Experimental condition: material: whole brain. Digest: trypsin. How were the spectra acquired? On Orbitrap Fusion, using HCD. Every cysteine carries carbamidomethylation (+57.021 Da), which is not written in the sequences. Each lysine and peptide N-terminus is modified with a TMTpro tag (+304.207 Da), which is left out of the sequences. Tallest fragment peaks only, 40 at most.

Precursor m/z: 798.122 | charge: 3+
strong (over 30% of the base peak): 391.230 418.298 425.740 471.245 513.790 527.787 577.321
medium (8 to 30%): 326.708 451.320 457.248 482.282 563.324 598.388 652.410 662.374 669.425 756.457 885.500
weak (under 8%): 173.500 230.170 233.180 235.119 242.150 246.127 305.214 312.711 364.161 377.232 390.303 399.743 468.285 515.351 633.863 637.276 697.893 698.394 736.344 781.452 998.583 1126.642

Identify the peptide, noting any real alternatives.
IPHECLVIGALESAFK (99%)

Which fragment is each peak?
451.32: y1 +K, 598.39: y2 +F, 669.43: y3 +A, 756.46: y4 +S, 885.50: y5 +E, 998.58: y6 +L, 1126.64: y8 +GA, 418.30: b1 +I, 515.35: b2 +P, 652.41: b3 +H, 326.71: b3++, 781.45: b4 +E, 391.23: b4++, 471.25: b5++ +C, 527.79: b6++ +L, 577.32: b7++ +V, 633.86: b8++ +I, 662.37: b9++ +G, 697.89: b10++ +A, 390.30: a1, 235.12: internal PH, 242.15: internal IGA, 364.16: internal PHE, 637.28: internal PHECL, 736.34: internal PHECLV, 305.21: tag ion, 698.39: b10++ iso1

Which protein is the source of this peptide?
Protein phosphatase 1H (Ppm1h, Q5M821), residues 234 to 249.